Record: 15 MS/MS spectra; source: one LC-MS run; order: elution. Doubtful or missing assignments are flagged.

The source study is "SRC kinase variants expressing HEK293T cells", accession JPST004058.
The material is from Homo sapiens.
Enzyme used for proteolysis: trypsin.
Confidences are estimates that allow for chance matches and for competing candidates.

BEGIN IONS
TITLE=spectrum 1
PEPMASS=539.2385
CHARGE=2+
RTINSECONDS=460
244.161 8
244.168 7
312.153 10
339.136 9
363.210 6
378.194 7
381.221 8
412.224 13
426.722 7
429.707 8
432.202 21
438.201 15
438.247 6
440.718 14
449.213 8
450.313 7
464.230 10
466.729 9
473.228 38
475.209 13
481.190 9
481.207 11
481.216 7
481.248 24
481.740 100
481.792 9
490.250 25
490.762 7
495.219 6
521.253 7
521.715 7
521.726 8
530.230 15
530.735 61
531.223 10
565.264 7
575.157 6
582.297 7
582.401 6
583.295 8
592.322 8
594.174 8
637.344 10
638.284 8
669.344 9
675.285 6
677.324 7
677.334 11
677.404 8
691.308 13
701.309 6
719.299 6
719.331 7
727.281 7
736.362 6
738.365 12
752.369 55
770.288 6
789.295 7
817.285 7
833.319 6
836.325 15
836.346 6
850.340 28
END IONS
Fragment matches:
y2 244.168
y3 381.221
y5 582.297
y7 836.325
y8^2 475.209
y3-H2O 363.210
y5-NH3 565.264
b3-NH3 312.153
b7-NH3 817.285
p-H3PO4^2 490.250
p-H2O^2 530.230
Putative peptide: QLSS[+79.9663]NSHPK
How sure: 75%
Other candidates: QLS[+79.9663]SNSHPK, 20%
Protein match: Adenylate cyclase type 9 (ADCY9, O60503)

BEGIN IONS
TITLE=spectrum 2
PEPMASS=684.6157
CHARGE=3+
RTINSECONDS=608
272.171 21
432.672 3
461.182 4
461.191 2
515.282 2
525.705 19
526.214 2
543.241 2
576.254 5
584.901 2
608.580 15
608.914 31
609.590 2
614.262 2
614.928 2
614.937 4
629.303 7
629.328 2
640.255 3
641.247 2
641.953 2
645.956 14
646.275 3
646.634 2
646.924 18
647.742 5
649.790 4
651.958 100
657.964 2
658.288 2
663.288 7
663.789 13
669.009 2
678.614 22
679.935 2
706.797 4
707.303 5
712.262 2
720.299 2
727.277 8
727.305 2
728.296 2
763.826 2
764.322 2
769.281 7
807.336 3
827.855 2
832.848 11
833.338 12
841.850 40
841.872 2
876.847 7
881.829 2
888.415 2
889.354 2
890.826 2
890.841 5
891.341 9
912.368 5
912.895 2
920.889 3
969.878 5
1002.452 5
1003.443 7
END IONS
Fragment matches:
y2 272.171
y5 640.255
y6 727.277
y7^2 432.672
y8^2 461.182
y9^2 525.705
y11^2 647.742
y12^2 712.262
y13^2 769.281
y14^2 833.338
y15^2 876.847
y15^3 584.901
y16^2 912.368
y16^3 608.580
y17^2 969.878
y17^3 646.924
b5 515.282
b6 629.328
b9 1002.452
b12^2 663.288
b13^2 706.797
b14^2 763.826
b15^2 807.336
b16^2 890.841
y6-H3PO4 629.303
y13-H3PO4^2 720.299
y15-H3PO4^2 827.855
y17-H3PO4^2 920.889
b16-H3PO4^2 841.850
b16-H2O^2 881.829
p-H3PO4^3 651.958
p-H2O^3 678.614
y16^3 13C 608.914
b13^2 13C 707.303
b14^2 13C 764.322
b16^2 13C 891.341
Putative peptide: IDASKNEEDEGHSNSS[+79.9663]PR
How sure: 95%
Other candidates: nothing close
Molecular formula: C77H123N26O38P
Cleavages seen: 15 of 17
Protein match: Heterogeneous nuclear ribonucleoprotein D0 (HNRNPD, Q14103)

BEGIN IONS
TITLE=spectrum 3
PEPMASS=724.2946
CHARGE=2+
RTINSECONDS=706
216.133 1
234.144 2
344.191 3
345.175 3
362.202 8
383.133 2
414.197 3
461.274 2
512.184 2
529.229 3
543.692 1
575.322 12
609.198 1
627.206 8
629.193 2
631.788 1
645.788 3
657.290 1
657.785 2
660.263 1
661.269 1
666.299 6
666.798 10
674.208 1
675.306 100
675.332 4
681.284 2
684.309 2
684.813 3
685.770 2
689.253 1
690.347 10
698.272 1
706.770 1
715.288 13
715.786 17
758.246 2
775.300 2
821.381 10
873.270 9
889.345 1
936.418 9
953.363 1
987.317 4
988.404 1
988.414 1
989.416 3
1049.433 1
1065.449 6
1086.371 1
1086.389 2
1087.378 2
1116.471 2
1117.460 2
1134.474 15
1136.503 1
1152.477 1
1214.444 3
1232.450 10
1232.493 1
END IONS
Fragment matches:
y2 234.144
y3 362.202
y4 461.274
y5 575.322
y6 690.347
y7 821.381
y8 936.418
y9 1065.449
y10 1232.450
b2 216.133
b3 383.133
b4 512.184
b5 627.206
b6 758.246
b7 873.270
b8 987.317
b9 1086.389
b9^2 543.692
b10 1214.444
y3-H2O 344.191
y3-NH3 345.175
y10-H3PO4 1134.474
y11-H3PO4^2 631.788
b4-H3PO4 414.197
b5-H3PO4 529.229
b5-H2O 609.198
b6-H3PO4 660.263
b7-H3PO4 775.300
b8-H3PO4 889.345
b9-H3PO4 988.404
b10-H3PO4 1116.471
p-H3PO4^2 675.306
p-H2O^2 715.288
p-NH3^2 715.786
Putative peptide: SKS[+79.9663]EDMDNVQSK
How sure: 99%
Other candidates: nothing close
Molecular formula: C53H91N16O27PS
Cleavages seen: 9 of 11
Protein match: Activating transcription factor 7-interacting protein 1 (ATF7IP, Q6VMQ6)

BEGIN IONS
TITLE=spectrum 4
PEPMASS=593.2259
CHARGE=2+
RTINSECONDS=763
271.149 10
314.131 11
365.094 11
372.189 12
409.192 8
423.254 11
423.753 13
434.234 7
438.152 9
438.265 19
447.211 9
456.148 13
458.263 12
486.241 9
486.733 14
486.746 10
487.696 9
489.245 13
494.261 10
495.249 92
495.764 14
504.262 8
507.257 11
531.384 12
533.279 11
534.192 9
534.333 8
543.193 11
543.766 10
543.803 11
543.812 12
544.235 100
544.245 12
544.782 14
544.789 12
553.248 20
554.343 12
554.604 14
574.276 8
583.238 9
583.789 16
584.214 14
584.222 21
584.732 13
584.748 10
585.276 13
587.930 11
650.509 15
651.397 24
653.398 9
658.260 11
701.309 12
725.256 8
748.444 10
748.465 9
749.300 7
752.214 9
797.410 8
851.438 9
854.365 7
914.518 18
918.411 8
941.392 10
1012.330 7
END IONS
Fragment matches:
y4 434.234
b2 271.149
b3 438.152
b5 752.214
y8-NH3 1012.330
p-H3PO4^2 544.235
p-H2O^2 584.222
Putative peptide: RNS[+79.9663]S[+79.9663]FSTAR
How sure: 45%
Other candidates: RNS[+79.9663]SFS[+79.9663]TAR, 25%; RNS[+79.9663]SFST[+79.9663]AR, 10%; RNSS[+79.9663]FS[+79.9663]TAR, 5%
Protein match: SH3 and PX domain-containing protein 2A (SH3PXD2A, Q5TCZ1)

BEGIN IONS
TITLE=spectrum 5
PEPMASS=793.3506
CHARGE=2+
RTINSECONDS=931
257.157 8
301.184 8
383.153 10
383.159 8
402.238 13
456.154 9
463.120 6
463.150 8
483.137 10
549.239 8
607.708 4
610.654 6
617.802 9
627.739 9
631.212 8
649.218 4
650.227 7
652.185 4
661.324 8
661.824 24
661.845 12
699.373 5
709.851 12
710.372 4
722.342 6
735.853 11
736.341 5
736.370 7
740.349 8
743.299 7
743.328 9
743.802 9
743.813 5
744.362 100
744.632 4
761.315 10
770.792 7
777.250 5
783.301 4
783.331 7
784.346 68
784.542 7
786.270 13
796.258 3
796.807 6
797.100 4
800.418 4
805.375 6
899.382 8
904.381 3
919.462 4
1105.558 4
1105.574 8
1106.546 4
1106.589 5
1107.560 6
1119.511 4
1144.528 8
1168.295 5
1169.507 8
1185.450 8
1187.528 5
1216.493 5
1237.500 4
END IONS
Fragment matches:
y3 301.184
y4 402.238
y8 800.418
y11 1105.558
y12^2 617.802
y13^2 661.324
y14^2 709.851
b6 649.218
b7 786.270
y9-H2O 919.462
b4-H3PO4 383.159
b4-H2O 463.120
b6-H2O 631.212
b12-H3PO4 1187.528
p-H3PO4^2 744.362
p-H2O^2 784.346
Putative peptide: S[+79.9663]PSEPAHPEATTPGK
How sure: 99%
Other candidates: nothing close
Molecular formula: C64H101N18O27P
Cleavages seen: 8 of 14
Protein match: MPN domain-containing protein (MPND, Q8N594)

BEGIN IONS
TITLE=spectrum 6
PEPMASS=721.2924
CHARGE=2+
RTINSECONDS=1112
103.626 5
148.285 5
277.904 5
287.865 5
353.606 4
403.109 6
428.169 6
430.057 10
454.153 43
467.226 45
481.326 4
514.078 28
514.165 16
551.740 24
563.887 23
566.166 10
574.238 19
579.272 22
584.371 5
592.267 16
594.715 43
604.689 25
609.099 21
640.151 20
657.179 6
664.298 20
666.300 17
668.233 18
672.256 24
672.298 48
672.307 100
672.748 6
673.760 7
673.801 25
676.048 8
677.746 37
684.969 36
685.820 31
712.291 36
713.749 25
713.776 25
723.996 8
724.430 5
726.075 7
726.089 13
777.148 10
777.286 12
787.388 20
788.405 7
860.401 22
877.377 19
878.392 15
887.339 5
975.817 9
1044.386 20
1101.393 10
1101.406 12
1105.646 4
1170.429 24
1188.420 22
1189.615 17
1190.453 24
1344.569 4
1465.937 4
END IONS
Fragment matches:
y8 877.377
y9 1044.386
y10 1101.406
y11 1188.420
y11^2 594.715
b8 777.286
y11-H2O 1170.429
b6-H3PO4 467.226
p-H3PO4^2 672.307
p-H2O^2 712.291
Putative peptide: GPVSGS[+79.9663]PDSMNASR
How sure: 90%
Other candidates: nothing close
Molecular formula: C53H89N18O25PS
Cleavages seen: 5 of 13
Protein match: Inhibitor of nuclear factor kappa-B kinase subunit beta (IKBKB, O14920)

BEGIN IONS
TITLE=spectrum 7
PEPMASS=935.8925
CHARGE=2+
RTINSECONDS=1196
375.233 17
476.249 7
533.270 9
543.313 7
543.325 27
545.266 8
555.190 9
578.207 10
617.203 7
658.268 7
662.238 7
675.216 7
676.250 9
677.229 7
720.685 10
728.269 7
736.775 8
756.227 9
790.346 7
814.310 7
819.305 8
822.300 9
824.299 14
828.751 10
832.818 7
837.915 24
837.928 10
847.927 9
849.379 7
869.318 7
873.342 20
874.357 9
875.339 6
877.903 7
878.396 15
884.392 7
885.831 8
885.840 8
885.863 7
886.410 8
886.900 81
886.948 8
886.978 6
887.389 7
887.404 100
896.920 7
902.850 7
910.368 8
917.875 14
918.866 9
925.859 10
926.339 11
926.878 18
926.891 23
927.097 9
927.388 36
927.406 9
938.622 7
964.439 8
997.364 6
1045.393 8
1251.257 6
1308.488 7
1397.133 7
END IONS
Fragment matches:
y3 375.233
y5 543.325
b7 819.305
p-H3PO4^2 886.900
p-H2O^2 926.891
p-NH3^2 927.388
Putative peptide: RYSS[+79.9663]SGTPSSAS[+79.9663]PALSR
How sure: 5%
Other candidates: RYSSSGT[+79.9663]PSSAS[+79.9663]PALSR, 5%; RYS[+79.9663]SSGTPSSAS[+79.9663]PALSR, 5%; RYSSS[+79.9663]GTPSSAS[+79.9663]PALSR, 5%

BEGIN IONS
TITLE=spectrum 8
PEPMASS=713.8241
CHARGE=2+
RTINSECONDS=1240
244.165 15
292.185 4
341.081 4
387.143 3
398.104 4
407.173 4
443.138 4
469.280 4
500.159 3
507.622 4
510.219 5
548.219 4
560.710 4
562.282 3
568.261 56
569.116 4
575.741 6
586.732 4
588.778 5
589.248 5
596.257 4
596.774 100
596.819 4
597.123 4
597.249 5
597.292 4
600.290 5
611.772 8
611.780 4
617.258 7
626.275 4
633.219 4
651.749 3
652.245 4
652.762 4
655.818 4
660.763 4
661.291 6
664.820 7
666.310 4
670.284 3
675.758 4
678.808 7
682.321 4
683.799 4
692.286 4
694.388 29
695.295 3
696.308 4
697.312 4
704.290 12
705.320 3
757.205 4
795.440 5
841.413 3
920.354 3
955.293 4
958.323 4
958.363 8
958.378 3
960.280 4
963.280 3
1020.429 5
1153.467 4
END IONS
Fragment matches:
y2 244.165
y4 469.280
y6 694.388
y7 795.440
y9^2 568.261
y10^2 596.774
b8 958.378
p-NH3^2 705.320
Putative peptide: AYGPY[+79.9663]TPQPQPK
How sure: 98%
Other candidates: nothing close
Molecular formula: C63H92N15O21P
Cleavages seen: 6 of 11
Protein match: Forkhead box protein C1 (FOXC1, Q12948)

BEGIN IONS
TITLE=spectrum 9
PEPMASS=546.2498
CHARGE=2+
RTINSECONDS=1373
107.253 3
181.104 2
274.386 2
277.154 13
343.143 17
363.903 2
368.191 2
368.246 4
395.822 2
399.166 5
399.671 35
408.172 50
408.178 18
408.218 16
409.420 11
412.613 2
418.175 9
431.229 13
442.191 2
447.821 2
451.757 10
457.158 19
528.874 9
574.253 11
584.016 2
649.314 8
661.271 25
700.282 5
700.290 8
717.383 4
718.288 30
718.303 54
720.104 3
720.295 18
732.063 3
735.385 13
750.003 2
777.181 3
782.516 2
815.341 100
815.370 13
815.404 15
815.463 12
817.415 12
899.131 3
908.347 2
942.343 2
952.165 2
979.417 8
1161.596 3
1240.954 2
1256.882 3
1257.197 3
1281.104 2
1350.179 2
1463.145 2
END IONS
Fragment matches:
y5 661.271
y6 718.288
y7 815.341
y7^2 408.178
b2 277.154
b4 431.229
y3-H2O 457.158
y6-H2O 700.282
y7-H2O^2 399.166
Putative peptide: LYPGSVY[+79.9663]GR
How sure: 90%
Other candidates: nothing close
Molecular formula: C47H71N12O16P
Cleavages seen: 3 of 8
Protein match: Structural maintenance of chromosomes protein 1A (SMC1A, Q14683)

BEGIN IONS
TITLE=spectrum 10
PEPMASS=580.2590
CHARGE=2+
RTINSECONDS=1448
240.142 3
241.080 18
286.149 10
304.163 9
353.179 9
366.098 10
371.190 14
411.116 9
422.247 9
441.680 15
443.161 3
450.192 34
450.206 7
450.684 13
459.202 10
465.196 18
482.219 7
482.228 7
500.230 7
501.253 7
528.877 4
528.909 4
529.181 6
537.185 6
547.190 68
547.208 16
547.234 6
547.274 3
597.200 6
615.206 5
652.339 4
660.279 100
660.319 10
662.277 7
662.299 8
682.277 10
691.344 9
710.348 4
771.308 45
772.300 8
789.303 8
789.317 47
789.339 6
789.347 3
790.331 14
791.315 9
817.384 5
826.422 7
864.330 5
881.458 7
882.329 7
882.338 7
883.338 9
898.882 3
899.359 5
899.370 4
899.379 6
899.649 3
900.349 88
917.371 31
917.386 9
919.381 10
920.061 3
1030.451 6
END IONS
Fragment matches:
y2 304.163
y3 547.190
y4 660.279
y5 789.317
y6 917.371
y7 1030.451
b3 371.190
b4 500.230
y2-H2O 286.149
y3-H2O 529.181
y5-H2O 771.308
y5-NH3 772.300
y6-H2O 899.370
y6-NH3 900.349
y6-H2O^2 450.192
y6-NH3^2 450.684
b3-H2O 353.179
b4-H2O 482.228
ELY[+79.9663]E internal 615.206
Putative peptide: ELQELY[+79.9663]ER
How sure: 99%
Other candidates: nothing close
Molecular formula: C47H75N12O20P
Cleavages seen: 6 of 7
Protein match: Serine/threonine-protein kinase WNK3 (WNK3, Q9BYP7)

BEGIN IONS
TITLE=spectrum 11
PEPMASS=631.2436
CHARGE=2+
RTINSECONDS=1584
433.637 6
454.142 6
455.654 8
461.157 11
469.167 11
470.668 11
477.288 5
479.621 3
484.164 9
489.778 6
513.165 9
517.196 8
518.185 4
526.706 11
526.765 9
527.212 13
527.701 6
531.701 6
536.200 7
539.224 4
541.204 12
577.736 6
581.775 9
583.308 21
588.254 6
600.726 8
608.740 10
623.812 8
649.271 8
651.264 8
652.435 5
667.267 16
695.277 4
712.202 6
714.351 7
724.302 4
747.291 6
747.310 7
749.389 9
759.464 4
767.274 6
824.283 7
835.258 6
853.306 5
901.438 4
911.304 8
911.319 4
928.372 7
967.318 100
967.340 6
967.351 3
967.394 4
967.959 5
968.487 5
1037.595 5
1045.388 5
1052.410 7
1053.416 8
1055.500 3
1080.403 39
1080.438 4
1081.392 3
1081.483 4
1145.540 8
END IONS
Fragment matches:
b4 469.167
b6 667.267
b7^2 455.654
b8 967.318
b8^2 484.164
b9 1080.403
b9-H2O^2 531.701
a9 1052.410
a9 13C 1053.416
Putative peptide: DSHEPTY[+79.9663]GIY
How sure: 95%
Other candidates: nothing close
Molecular formula: C53H73N12O22P
Cleavages seen: 5 of 9
Protein match: Large ribosomal subunit protein mL38 (MRPL38, Q96DV4)

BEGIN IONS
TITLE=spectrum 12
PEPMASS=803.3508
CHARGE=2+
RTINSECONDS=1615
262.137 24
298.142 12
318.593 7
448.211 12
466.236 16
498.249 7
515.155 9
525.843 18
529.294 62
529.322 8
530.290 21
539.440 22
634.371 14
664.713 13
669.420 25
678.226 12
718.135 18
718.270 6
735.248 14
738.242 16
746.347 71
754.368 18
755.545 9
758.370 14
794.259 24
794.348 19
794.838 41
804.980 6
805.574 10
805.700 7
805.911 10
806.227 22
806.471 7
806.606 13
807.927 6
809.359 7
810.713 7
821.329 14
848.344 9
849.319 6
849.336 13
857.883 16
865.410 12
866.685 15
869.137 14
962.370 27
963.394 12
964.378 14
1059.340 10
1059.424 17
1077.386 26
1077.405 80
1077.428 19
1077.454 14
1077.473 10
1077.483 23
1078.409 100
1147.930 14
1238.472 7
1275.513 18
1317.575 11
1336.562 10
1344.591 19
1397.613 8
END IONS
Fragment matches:
y2 262.137
y5 529.294
y7 758.370
b3 515.155
b4 678.226
b5 735.248
b6 848.344
b7 962.370
b8 1077.405
p-H3PO4^2 754.368
p-H2O^2 794.348
p-NH3^2 794.838
Putative peptide: DRY[+79.9663]YGINDPVADK
How sure: 70%
Other candidates: DRYY[+79.9663]GINDPVADK, 30%
Protein match: Pre-mRNA-splicing factor RBM22 (RBM22, Q9NW64)

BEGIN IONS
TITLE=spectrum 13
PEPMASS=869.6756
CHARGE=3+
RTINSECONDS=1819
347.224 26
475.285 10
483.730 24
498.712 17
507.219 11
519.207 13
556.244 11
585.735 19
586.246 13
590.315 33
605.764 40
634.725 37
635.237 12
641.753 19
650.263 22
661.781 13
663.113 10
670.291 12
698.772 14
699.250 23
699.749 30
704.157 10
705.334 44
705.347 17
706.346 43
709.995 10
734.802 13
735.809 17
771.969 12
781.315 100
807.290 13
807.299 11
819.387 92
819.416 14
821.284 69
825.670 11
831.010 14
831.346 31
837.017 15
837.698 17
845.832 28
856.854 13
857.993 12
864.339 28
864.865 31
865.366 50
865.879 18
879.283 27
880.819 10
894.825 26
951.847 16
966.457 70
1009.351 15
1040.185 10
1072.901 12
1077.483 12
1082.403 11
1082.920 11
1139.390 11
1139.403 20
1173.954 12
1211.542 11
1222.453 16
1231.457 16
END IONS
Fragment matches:
y3 347.224
y4 475.285
y5 590.315
y6 705.347
y7 819.387
y8 966.457
y8^2 483.730
y10^2 605.764
y11^2 670.291
y12^2 734.802
y14^2 864.865
b7 879.283
b9 1139.403
b10^2 634.725
b11^2 699.250
b13^2 821.284
b14^2 894.825
b15^2 951.847
b16^2 1009.351
y9-H2O 1077.483
y11-NH3^2 661.781
y20-NH3^2 1231.457
b7-H3PO4 781.315
b10-H3PO4^2 585.735
b11-H3PO4^2 650.263
b14-H3PO4^2 845.832
b20-NH3^2 1222.453
p-H3PO4^3 837.017
EPYE internal 519.207
b11^2 13C 699.749
y14^2 13C 865.366
Putative peptide: KLSS[+79.9663]S[+79.9663]SEPYEEDEFNDDQSIK
How sure: 25%
Other candidates: KLS[+79.9663]SS[+79.9663]SEPYEEDEFNDDQSIK, 20%; KLS[+79.9663]S[+79.9663]SSEPYEEDEFNDDQSIK, 20%; KLSSS[+79.9663]S[+79.9663]EPYEEDEFNDDQSIK, 10%

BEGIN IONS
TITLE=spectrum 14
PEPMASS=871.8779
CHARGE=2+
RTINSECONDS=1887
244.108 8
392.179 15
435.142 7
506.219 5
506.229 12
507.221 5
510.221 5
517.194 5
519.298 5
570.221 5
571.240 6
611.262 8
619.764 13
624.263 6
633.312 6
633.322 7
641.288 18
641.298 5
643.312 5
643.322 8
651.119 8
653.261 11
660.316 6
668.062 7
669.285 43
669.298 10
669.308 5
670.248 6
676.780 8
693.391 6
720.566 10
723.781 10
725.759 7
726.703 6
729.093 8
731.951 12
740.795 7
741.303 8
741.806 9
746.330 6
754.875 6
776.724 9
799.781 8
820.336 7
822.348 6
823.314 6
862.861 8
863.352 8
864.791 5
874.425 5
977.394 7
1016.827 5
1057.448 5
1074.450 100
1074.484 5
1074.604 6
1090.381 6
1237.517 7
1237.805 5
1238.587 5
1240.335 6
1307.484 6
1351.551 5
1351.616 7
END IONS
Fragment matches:
y5 633.322
y7 977.394
y8 1074.450
y9 1237.517
y10 1351.551
y11^2 740.795
y12^2 822.348
b3 392.179
b4 506.229
b5 669.285
a5 641.288
p-H2O^2 862.861
p-NH3^2 863.352
YENY internal 570.221
PTY[+79.9663]DL internal 670.248
y11^2 13C 741.303
y11^2 13C2 741.806
Putative peptide: VYENYPTY[+79.9663]DLTER
How sure: 90%
Other candidates: nothing close
Molecular formula: C75H108N17O29P
Cleavages seen: 7 of 12
Protein match: Protein DEK (DEK, P35659)

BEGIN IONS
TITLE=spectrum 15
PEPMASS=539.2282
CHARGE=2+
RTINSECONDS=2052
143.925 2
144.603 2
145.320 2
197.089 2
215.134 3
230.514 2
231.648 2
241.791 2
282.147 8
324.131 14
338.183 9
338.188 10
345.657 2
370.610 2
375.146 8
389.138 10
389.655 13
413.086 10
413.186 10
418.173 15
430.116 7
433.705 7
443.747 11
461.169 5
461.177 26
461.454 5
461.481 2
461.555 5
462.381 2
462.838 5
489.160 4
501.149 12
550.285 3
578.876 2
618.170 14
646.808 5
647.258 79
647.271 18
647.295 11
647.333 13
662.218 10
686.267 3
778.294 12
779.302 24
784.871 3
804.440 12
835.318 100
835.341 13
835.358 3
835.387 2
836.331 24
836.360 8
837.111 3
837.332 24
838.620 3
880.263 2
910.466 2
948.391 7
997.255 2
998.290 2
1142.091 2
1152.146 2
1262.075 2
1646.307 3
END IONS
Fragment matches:
y3 461.177
y4 647.258
y4^2 324.131
y5 778.294
y5^2 389.655
y6 835.318
y7 948.391
b3-H2O 282.147
b4-H2O 413.186
a2 215.134
GMW internal 375.146
WY[+79.9663] internal 430.116
WY[+79.9663]A internal 501.149
GMWY[+79.9663] internal 618.170
Putative peptide: EIGMWY[+79.9663]AK
How sure: 99%
Other candidates: nothing close
Molecular formula: C47H69N10O15PS
Cleavages seen: 5 of 7
Protein match: ATP-dependent DNA/RNA helicase DHX36 (DHX36, Q9H2U1)